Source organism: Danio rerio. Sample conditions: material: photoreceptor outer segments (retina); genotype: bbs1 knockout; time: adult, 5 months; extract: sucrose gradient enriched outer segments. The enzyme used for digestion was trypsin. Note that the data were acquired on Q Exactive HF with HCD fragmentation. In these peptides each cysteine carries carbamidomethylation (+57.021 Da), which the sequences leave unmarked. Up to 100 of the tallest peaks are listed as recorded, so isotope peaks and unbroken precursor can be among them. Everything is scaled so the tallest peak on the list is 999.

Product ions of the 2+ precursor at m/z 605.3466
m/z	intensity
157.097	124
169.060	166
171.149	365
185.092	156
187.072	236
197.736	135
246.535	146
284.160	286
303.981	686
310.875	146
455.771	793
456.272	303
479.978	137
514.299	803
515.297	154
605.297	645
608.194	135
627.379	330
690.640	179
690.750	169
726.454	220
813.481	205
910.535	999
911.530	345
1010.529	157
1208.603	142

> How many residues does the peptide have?
The peptide has 11 residues.

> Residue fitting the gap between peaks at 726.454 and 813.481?
With a residue mass of 87.032, serine (S) matches the gap of 87.027.

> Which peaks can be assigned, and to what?
910.535 y8, 514.299 y4, 455.771 y8++, 911.530 y8 M+1, 627.379 y5, 456.272 y8++ M+1, 284.160 internal PSV, 187.072 b2, 726.454 y6, 813.481 y7, 169.060 b2-H2O, 185.092 internal PS, 157.097 internal PS-CO

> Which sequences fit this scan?
EGLPSVIPIER (0.99)